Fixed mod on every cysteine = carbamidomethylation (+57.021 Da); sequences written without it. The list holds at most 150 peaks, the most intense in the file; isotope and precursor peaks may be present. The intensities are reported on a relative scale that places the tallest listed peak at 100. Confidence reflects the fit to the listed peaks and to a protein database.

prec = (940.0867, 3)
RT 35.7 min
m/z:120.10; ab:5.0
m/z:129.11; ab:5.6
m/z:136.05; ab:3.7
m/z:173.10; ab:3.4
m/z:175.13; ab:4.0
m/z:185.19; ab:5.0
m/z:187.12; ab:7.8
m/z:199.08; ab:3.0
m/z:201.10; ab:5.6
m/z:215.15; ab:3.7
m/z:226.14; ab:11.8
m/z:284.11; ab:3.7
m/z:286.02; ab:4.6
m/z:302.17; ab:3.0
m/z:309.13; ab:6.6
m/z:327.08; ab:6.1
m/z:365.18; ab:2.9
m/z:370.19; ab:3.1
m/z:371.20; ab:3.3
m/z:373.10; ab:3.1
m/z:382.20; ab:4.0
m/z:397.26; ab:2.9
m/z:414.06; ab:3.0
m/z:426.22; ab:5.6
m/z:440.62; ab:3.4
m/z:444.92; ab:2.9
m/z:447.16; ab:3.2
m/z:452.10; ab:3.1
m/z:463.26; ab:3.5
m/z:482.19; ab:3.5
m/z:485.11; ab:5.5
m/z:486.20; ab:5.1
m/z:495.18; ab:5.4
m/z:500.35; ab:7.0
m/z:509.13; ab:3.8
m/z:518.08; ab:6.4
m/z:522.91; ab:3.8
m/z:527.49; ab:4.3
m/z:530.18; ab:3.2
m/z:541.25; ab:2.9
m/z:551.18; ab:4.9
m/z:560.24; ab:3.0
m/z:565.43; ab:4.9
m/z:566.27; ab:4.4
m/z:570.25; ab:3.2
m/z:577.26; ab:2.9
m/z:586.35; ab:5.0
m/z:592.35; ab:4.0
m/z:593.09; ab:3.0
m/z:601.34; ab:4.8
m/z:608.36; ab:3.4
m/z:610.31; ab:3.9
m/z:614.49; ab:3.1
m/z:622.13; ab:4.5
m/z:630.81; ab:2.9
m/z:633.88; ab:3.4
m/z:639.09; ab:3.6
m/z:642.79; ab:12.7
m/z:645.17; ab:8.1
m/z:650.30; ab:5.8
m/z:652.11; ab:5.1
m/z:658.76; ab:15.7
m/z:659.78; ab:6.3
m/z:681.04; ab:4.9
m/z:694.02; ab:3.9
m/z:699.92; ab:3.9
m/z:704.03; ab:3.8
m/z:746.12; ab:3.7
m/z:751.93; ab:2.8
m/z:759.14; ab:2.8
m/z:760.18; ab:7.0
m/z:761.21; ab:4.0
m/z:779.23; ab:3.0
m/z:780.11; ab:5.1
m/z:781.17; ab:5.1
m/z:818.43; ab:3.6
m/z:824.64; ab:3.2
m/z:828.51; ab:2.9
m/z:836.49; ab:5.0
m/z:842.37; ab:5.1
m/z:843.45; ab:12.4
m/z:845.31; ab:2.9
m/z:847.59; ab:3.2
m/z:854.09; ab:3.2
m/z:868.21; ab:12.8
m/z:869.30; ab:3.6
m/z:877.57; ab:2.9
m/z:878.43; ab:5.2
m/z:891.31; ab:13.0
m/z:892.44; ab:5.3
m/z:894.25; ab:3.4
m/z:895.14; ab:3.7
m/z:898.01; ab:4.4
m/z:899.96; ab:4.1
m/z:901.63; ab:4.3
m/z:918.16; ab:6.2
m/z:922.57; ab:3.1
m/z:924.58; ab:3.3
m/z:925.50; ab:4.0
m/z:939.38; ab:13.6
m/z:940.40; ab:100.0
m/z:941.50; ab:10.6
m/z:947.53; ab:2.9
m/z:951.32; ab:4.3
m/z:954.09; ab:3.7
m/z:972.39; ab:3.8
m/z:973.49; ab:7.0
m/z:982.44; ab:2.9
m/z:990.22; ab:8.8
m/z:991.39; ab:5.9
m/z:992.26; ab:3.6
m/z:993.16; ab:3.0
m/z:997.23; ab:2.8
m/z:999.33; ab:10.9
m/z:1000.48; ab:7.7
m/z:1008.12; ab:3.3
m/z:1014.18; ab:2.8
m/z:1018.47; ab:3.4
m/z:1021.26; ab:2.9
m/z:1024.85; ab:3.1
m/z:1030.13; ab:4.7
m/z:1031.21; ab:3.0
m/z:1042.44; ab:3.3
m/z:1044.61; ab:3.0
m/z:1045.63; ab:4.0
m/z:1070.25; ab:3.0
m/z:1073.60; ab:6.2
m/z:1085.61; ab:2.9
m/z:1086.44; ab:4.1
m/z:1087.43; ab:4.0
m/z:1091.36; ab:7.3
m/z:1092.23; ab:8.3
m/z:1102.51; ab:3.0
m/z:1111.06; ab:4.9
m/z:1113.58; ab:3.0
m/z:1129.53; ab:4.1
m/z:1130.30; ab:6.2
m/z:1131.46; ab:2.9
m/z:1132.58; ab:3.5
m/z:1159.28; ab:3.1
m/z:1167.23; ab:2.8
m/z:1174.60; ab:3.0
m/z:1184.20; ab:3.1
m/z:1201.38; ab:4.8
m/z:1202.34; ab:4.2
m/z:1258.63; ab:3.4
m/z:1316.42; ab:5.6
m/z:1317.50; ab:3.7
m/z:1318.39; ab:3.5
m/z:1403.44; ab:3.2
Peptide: LSWHDTQMMATLSPQTVMDYFCR [0.99]
Mods: only the fixed ones
Elemental formula: C122H184N32O37S4
Precursor error: -0.0 ppm
Share of listed intensity explained: 22%
Bond coverage: 16 of 22
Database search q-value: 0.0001
Source protein: Mediator of RNA polymerase II transcription subunit 6 (MED6, Q8MSX2)
Neutral mass: 2817.238 Da
Order taken from the database: L1-S2, W3-D5, T6-Q7, P14-Q15, F21-C22
Interpreted peaks:
175.13 y1
482.19 y3
645.17 y4
760.18 y5
891.31 y6
990.22 y7
1091.36 y8
1316.42 y10
1403.44 y11
845.31 y14++
201.10 b2
639.09 b5
868.21 b7
999.33 b8
500.35 b8++
1130.30 b9
1201.38 b10
601.34 b10++
652.11 b11++
751.93 b13++
1030.13 b18++
120.10 immonium F
136.05 immonium Y
761.21 y5 13C
869.30 b7 13C
892.44 y6 13C
991.39 y7 13C
1000.48 b8 13C
1131.46 b9 13C
1202.34 b10 13C
1317.50 y10 13C

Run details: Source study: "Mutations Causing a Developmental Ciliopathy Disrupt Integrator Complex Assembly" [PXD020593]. Species listed for the study: Drosophila melanogaster and Homo sapiens. The sample: strain: S2. The protein sample was treated with trypsin for digestion. The mass spectrometer was Orbitrap Fusion. Low-resolution MS/MS; allow 0.5 m/z on fragment masses.